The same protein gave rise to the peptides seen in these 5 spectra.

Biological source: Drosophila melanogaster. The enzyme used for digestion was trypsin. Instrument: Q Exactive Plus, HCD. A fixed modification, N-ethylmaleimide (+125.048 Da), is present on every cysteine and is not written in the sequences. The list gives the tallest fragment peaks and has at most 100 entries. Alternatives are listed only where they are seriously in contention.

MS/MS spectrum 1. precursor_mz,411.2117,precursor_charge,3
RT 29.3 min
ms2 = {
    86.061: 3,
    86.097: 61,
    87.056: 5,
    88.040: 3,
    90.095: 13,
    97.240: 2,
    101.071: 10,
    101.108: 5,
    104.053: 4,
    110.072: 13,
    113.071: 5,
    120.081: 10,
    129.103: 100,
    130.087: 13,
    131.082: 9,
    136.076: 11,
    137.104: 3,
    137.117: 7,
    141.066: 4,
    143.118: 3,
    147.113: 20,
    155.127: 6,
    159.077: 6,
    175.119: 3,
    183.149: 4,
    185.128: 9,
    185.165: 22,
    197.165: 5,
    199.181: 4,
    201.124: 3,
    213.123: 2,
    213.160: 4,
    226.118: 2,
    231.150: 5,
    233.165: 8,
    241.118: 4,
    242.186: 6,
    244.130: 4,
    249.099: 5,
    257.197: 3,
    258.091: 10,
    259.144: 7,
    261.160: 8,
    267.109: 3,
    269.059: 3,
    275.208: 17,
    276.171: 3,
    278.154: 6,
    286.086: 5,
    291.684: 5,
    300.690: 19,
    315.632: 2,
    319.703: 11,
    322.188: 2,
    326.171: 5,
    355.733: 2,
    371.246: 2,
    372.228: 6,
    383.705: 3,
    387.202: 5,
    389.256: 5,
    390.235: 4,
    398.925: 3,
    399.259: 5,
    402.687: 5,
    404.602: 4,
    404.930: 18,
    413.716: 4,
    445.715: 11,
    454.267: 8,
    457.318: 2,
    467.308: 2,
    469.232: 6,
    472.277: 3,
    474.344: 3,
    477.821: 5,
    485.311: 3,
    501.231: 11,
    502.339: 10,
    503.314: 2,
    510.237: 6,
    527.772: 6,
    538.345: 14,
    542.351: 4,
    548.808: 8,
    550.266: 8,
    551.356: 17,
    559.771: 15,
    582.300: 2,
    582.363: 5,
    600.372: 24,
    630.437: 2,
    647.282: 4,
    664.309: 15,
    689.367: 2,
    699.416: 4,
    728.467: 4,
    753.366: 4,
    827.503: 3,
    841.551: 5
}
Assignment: LVEHNM(ox)TLMK [highly likely, 95%]
Ions assigned: {"147.113": "y(1)", "278.154": "y(2)", "753.366": "y(6)", "445.715": "y(7)++", "510.237": "y(8)++", "559.771": "y(9)++", "213.160": "b(2)", "129.103": "y(1)-H2O", "130.087": "y(1)-NH3", "689.367": "y(6)-CH4SO", "413.716": "y(7)-CH4SO++", "501.231": "y(8)-H2O++", "527.772": "y(9)-CH4SO++", "185.165": "a(2)", "86.097": "Imm-L/I", "87.056": "Imm-N", "101.108": "Imm-K", "104.053": "Imm-M", "110.072": "Imm-H"}
Probably co-isolated: KFIIKPIDKK (3+), giving y(2) 275.208, b(2) 276.171, b(3) 389.256, y(3) 390.235, b(4) 502.339, y(5) 600.372, b(5) 630.437, y(6) 728.467, y(7) 841.551

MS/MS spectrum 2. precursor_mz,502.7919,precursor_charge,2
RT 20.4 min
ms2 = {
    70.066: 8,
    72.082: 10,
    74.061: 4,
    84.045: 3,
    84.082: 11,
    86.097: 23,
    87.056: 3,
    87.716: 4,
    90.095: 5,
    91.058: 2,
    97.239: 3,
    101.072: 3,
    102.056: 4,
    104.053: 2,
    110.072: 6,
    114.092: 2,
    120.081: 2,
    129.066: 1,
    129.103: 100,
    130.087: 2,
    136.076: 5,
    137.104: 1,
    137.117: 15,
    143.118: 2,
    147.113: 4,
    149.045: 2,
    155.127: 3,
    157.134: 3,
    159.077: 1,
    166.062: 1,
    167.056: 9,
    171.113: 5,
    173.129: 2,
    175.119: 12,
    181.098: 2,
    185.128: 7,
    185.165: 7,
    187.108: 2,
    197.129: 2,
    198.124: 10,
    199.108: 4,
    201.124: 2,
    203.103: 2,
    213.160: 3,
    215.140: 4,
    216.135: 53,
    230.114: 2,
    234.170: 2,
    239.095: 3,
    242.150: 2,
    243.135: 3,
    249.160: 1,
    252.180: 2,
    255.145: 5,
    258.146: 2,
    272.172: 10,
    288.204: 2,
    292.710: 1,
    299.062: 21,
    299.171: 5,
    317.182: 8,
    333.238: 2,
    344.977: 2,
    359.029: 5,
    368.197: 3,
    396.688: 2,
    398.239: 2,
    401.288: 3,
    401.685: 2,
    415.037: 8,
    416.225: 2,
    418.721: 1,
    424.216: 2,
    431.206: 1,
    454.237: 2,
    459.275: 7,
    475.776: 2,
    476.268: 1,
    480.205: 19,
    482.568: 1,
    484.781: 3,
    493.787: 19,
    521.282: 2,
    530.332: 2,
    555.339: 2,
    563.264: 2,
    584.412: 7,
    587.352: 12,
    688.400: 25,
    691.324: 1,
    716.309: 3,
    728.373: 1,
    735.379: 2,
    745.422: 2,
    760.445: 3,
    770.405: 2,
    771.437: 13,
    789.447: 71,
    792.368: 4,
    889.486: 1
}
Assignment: SKTTGELIR [almost certain, 99%]
Ions assigned: {"175.119": "y(1)", "288.204": "y(2)", "401.288": "y(3)", "530.332": "y(4)", "587.352": "y(5)", "688.400": "y(6)", "789.447": "y(7)", "459.275": "y(8)++", "216.135": "b(2)", "317.182": "b(3)", "771.437": "y(7)-H2O", "198.124": "b(2)-H2O", "199.108": "b(2)-NH3", "299.171": "b(3)-H2O", "493.787": "p-H2O++", "74.061": "Imm-T", "84.045": "Imm-E-H2O", "84.082": "Imm-K-NH3", "86.097": "Imm-L/I", "102.056": "Imm-E"}

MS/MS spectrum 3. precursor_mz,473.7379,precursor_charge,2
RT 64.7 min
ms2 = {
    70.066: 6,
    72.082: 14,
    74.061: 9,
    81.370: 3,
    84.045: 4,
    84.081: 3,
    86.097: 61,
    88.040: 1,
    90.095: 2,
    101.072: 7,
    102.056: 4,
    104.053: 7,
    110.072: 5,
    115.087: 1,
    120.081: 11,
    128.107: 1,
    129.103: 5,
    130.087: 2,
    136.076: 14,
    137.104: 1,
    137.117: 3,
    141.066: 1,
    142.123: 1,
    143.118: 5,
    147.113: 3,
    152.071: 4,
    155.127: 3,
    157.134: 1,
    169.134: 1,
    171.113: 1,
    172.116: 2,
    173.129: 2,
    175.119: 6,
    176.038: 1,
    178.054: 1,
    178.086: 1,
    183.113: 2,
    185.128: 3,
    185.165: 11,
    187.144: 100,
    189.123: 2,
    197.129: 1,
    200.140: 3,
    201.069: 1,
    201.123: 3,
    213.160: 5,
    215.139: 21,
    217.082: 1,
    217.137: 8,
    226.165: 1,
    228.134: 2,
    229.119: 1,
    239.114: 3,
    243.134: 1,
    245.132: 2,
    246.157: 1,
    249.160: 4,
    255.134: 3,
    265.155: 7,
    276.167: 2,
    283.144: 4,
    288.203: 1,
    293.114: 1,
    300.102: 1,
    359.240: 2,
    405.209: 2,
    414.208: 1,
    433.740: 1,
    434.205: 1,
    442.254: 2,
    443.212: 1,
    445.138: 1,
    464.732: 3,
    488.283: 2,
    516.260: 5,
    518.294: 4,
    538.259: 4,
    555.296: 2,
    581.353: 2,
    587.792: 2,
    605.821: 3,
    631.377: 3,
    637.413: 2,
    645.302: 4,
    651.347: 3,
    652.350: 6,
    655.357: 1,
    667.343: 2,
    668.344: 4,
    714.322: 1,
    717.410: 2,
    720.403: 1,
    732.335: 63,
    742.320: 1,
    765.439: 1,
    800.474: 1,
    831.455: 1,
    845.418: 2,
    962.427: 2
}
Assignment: TLSECLR [almost certain, 99%]
Ions assigned: {"175.119": "y(1)", "288.203": "y(2)", "516.260": "y(3)", "645.302": "y(4)", "732.335": "y(5)", "845.418": "y(6)", "215.139": "b(2)", "714.322": "y(5)-H2O", "414.208": "y(6)-H2O++", "197.129": "b(2)-H2O", "74.061": "a(1)", "187.144": "a(2)", "464.732": "p-H2O++", "173.129": "internal LS-CO", "183.113": "internal LS-H2O", "201.123": "internal LS", "217.082": "internal SE", "445.138": "internal SEC", "84.045": "Imm-E-H2O", "86.097": "Imm-L/I", "102.056": "Imm-E"}

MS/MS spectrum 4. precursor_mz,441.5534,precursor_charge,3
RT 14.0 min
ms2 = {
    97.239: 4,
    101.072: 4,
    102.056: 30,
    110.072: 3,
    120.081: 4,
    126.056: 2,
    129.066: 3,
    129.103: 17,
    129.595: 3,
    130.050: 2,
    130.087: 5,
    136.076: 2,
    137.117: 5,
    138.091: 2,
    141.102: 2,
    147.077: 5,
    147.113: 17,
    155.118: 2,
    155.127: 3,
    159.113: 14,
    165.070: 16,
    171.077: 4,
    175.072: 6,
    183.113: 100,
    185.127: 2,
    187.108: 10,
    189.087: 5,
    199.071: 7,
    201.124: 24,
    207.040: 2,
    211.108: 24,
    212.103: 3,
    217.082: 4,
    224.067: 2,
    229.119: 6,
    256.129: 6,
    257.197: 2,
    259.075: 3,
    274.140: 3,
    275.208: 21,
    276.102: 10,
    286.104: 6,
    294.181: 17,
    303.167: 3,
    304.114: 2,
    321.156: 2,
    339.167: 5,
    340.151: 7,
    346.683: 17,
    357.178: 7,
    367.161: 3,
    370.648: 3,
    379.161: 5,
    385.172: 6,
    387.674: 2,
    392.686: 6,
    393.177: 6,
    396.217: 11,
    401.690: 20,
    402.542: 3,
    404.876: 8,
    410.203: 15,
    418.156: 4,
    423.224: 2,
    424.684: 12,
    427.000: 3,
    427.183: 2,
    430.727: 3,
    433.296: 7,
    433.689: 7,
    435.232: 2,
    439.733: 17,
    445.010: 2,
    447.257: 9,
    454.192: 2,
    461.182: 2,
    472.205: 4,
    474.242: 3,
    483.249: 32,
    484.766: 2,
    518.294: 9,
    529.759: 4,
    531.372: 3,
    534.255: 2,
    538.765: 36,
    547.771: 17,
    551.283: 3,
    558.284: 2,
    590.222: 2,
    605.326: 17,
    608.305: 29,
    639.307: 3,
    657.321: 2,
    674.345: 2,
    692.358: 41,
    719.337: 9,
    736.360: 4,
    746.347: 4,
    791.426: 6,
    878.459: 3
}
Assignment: EVESSVSSAGDKK [almost certain, 99%]
Ions assigned: {"147.113": "y(1)", "275.208": "y(2)", "447.257": "y(4)", "518.294": "y(5)", "605.326": "y(6)", "303.167": "y(6)++", "692.358": "y(7)", "346.683": "y(7)++", "791.426": "y(8)", "396.217": "y(8)++", "878.459": "y(9)", "439.733": "y(9)++", "483.249": "y(10)++", "547.771": "y(11)++", "229.119": "b(2)", "129.103": "y(1)-H2O", "130.087": "y(1)-NH3", "257.197": "y(2)-H2O", "129.595": "y(2)-NH3++", "187.108": "y(3)-NH3++", "674.345": "y(7)-H2O", "430.727": "y(9)-H2O++", "474.242": "y(10)-H2O++", "538.765": "y(11)-H2O++", "211.108": "b(2)-H2O", "340.151": "b(3)-H2O", "427.183": "b(4)-H2O", "102.056": "a(1)", "201.124": "a(2)", "101.072": "internal AG-CO", "129.066": "internal AG", "147.077": "internal SS-CO", "175.072": "internal SS", "189.087": "internal ES-CO", "199.071": "internal ES-H2O", "217.082": "internal ES", "256.129": "internal SSV-H2O", "274.140": "internal SSV", "286.104": "internal ESS-H2O", "304.114": "internal ESS"}

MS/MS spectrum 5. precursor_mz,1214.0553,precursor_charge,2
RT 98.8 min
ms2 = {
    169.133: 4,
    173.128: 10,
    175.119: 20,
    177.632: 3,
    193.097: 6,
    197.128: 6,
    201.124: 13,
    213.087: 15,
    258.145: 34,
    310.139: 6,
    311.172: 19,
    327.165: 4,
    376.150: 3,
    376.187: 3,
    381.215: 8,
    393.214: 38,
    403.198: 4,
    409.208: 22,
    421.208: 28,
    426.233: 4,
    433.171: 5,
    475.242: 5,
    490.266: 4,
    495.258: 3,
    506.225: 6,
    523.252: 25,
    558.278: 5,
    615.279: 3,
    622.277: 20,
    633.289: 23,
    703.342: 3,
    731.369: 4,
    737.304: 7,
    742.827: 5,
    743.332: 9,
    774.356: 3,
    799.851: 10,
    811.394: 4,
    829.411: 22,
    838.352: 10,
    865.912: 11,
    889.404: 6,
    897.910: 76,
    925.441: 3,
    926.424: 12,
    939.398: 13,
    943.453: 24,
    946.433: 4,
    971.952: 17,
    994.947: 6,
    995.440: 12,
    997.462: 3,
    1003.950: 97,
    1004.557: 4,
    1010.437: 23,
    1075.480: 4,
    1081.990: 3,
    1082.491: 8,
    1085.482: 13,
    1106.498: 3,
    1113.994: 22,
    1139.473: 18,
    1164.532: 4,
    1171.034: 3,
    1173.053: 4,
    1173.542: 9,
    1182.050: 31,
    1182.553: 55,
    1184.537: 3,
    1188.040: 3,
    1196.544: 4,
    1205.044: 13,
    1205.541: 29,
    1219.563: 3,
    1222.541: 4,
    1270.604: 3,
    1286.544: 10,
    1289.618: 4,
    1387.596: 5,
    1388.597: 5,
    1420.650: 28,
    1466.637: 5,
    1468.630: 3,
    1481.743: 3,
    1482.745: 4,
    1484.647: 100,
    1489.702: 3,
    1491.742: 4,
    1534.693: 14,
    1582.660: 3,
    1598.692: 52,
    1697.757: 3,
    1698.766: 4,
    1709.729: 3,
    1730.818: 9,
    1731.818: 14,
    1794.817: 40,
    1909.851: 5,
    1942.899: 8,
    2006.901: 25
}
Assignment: SLGYPDPVNPTFEATTDM(ox)YHR [almost certain, 99%]
Ions assigned: {"175.119": "y(1)", "475.242": "y(3)", "622.277": "y(4)", "737.304": "y(5)", "838.352": "y(6)", "939.398": "y(7)", "1010.437": "y(8)", "1139.473": "y(9)", "1286.544": "y(10)", "1387.596": "y(11)", "1484.647": "y(12)", "742.827": "y(12)++", "1598.692": "y(13)", "799.851": "y(13)++", "1697.757": "y(14)", "1794.817": "y(15)", "897.910": "y(15)++", "1909.851": "y(16)", "2006.901": "y(17)", "1003.950": "y(17)++", "1085.482": "y(18)++", "1113.994": "y(19)++", "201.124": "b(2)", "258.145": "b(3)", "421.208": "b(4)", "633.289": "b(6)", "829.411": "b(8)", "943.453": "b(9)", "558.278": "y(4)-CH4SO", "774.356": "y(6)-CH4SO", "946.433": "y(8)-CH4SO", "1075.480": "y(9)-CH4SO", "1420.650": "y(12)-CH4SO", "1466.637": "y(12)-H2O", "1534.693": "y(13)-CH4SO", "1730.818": "y(15)-CH4SO", "865.912": "y(15)-CH4SO++", "889.404": "y(15)-NH3++", "1942.899": "y(17)-CH4SO", "971.952": "y(17)-CH4SO++", "994.947": "y(17)-H2O++", "995.440": "y(17)-NH3++", "1081.990": "y(19)-CH4SO++", "403.198": "b(4)-H2O", "615.279": "b(6)-H2O", "811.394": "b(8)-H2O", "925.441": "b(9)-H2O", "926.424": "b(9)-NH3", "1270.604": "b(12)-H2O", "173.128": "a(2)", "393.214": "a(4)", "1182.050": "p-CH4SO++", "1205.044": "p-H2O++", "1205.541": "p-NH3++", "169.133": "internal PV-CO", "197.128": "internal PV", "213.087": "internal PD", "310.139": "internal PDP", "311.172": "internal PVN", "376.150": "internal YPD", "409.208": "internal PDPV", "433.171": "internal GYPD", "523.252": "internal PDPVN", "743.332": "y(12)++ iso1", "1082.491": "y(19)-CH4SO++ iso1", "1182.553": "p-CH4SO++ iso1", "1388.597": "y(11) iso1", "1698.766": "y(14) iso1", "1731.818": "y(15)-CH4SO iso1"}

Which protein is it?
Proline dehydrogenase 1, mitochondrial (slgA, Q04499).

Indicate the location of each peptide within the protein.
SKTTGELIR (127-135), LVEHNMTLMK (148-157), EVESSVSSAGDKK (222-234), SLGYPDPVNPTFEATTDMYHR (524-544), TLSECLR (545-551).

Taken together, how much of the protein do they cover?
60 of 681 residues; coverage 9%.